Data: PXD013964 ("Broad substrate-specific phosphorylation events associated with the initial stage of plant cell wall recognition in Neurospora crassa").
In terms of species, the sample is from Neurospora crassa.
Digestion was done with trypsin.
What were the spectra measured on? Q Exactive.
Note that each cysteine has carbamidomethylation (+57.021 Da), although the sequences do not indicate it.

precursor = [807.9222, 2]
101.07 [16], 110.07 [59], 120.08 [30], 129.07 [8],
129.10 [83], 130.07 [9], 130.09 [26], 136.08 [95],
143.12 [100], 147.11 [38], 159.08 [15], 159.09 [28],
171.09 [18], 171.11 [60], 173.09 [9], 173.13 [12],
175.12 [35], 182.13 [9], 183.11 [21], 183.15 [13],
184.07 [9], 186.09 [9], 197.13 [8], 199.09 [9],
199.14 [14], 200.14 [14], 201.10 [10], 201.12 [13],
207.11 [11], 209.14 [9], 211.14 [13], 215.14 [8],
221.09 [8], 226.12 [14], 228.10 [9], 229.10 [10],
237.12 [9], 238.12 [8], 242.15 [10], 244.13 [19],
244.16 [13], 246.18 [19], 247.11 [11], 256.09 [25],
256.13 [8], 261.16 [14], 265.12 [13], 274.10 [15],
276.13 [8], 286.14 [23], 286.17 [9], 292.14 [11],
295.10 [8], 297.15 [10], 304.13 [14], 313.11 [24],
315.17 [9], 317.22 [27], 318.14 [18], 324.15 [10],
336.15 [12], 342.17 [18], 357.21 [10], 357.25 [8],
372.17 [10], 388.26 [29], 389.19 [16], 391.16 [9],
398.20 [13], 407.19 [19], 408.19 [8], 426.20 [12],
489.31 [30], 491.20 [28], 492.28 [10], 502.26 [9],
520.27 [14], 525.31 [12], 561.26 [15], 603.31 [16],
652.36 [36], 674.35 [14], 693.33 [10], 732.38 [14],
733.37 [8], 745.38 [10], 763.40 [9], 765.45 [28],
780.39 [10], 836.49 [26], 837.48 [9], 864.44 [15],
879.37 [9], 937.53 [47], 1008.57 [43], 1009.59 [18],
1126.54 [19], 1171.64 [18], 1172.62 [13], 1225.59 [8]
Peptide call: GLDGTYATALYTAAVK
Assignment confidence: 99%
PTMs: none
Theoretical neutral mass: 1613.8301 Da
Precursor error: -0.1 ppm
Share of listed intensity explained: 49%
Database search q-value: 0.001
Organism: Neurospora crassa
Termini: one end was not made by the enzyme
Labelled peaks: y1-H2O+ = 129.10, y1-NH3+ = 130.09, imm(Y) = 136.08, a2+ = 143.12, y1+ = 147.11, b2+ = 171.11, internal ATA-H2O = 226.12, internal AAV = 242.15, internal ATA = 244.13, y2+ = 246.18, internal DGT-H2O = 256.09, internal DGT = 274.10, b3+ = 286.14, internal TAL = 286.17, y3+ = 317.22, internal TYA-H2O = 318.14, internal TYA = 336.15, internal ATAL = 357.21, y4+ = 388.26, internal YATA = 407.19, b5-H2O+ = 426.20, y5+ = 489.31, y6+ = 652.36, y7+ = 765.45, y8+ = 836.49, y9+ = 937.53, y10+ = 1008.57, b11+ = 1126.54, y11+ = 1171.64